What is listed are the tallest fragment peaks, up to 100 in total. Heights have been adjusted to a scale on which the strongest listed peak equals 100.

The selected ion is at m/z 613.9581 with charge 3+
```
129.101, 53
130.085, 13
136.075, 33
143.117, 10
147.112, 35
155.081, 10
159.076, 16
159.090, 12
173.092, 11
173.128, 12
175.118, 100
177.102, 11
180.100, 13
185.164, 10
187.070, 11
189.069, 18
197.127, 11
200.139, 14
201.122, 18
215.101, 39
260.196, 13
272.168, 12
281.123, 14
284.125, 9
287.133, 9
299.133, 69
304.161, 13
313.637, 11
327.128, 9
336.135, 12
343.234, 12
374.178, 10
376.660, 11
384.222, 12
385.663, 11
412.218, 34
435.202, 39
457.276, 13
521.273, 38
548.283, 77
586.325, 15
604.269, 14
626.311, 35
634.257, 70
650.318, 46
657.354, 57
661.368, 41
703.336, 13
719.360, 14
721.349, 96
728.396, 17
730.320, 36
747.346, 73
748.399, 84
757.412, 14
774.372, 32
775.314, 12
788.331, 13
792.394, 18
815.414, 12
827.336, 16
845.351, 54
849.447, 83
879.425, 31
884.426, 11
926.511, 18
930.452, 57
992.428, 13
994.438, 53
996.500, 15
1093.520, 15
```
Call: MGFPSNIVDSAAENM(ox)IK (99%)
Modifications: oxidation on M15
Monoisotopic mass: 1838.8543 Da
Explained intensity: 50%
Taxon: Mus musculus
Labelled peaks:
- y1-H2O, 129.101
- y1-NH3, 130.085
- y1, 147.112
- b2, 189.069
- y2, 260.196
- int(PSN-H2O), 281.123
- int(PSN), 299.133
- b3, 336.135
- y3-CH4SO, 343.234
- int(PSNI), 412.218
- y4-CH4SO, 457.276
- y4, 521.273
- int(PSNIVD), 626.311
- b6, 634.257
- y5, 650.318
- y6-CH4SO, 657.354
- y6-H2O, 703.336
- y6, 721.349
- y7-CH4SO, 728.396
- b7-NH3, 730.320
- b7, 747.346
- y7-H2O, 774.372
- y7, 792.394
- y8, 879.425
- y9-CH4SO, 930.452
- y9, 994.438
- y10, 1093.520

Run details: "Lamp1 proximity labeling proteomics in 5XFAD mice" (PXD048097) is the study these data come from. The sample under study is from Mus musculus. Enzyme: trypsin. These are HCD spectra acquired on Q Exactive.